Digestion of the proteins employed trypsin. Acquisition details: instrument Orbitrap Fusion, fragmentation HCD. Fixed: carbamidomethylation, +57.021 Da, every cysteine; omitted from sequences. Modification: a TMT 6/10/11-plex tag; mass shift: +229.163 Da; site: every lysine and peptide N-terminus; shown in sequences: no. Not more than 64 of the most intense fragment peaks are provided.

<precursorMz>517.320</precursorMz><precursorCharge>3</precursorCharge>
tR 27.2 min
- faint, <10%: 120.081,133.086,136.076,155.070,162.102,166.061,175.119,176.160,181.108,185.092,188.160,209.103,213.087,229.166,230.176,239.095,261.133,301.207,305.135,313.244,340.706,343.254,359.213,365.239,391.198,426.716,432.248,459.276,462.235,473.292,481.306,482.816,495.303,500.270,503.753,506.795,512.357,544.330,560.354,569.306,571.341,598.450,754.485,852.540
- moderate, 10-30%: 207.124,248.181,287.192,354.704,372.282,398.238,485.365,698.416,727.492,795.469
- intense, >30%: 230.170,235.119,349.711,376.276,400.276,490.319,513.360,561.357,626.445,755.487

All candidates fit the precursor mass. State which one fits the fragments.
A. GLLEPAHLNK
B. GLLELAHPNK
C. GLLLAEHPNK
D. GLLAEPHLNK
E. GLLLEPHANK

E. Ion matches (b and y): 5 for A, 8 for B, 6 for C, 5 for D and 14 for E.

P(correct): 99%
Labelled peaks: 376.276 = y1, 490.319 = y2, 561.357 = y3, 698.416 = y4, 349.711 = y4^2, 795.469 = y5, 398.238 = y5^2, 287.192 = b1, 400.276 = b2, 513.360 = b3, 626.445 = b4, 755.487 = b5, 852.540 = b6, 495.303 = b7^2, 473.292 = y2-NH3, 544.330 = y3-NH3, 372.282 = a2, 485.365 = a3, 598.450 = a4, 727.492 = a5, 181.108 = internal-HA-CO, 207.124 = internal-PH-CO, 209.103 = internal-HA, 235.119 = internal-PH, 230.170 = whole tag